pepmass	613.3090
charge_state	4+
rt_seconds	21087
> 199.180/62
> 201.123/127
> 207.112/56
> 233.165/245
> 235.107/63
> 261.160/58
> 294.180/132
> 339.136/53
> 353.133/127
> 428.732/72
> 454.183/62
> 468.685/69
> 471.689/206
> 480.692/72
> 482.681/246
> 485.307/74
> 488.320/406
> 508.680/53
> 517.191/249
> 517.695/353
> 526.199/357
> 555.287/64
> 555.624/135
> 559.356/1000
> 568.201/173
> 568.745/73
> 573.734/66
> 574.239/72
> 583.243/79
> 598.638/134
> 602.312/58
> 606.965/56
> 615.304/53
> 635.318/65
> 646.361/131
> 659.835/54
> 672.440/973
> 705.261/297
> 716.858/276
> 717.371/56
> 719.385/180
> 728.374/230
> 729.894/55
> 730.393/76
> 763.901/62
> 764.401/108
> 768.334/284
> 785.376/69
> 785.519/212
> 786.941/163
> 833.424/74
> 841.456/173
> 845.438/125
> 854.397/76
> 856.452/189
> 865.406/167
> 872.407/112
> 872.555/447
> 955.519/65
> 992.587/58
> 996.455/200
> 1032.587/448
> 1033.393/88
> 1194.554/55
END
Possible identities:
1. [Acetyl]-VGTTEKEHEEHVC[Carbamidomethyl]SILASLLR [90%]
Monoisotopic mass: 2449.2271 Da; Precursor error: -8.2 ppm; Intensity explained: 35%; Cleavages seen: 8 of 20; Protein: Beta-catenin-like protein 1 (CTNNBL1, Q8WYA6); Organism: Homo sapiens; Precursor neutral mass: 2449.207 Da
Fragment assignments: 488.320: y4 | 559.356: y5 | 672.440: y6 | 785.519: y7 | 872.555: y8 | 1032.587: y9 | 763.901: y13^2 | 555.287: y14^3 | 764.401: y13^2 iso1

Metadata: Species of origin: Homo sapiens. Sample details: material: cell lysate tryptic digest; method: 1D RP UHPLC-MS/MS, 600 min gradient. Digested with trypsin. Tandem mass spectra were obtained by HCD.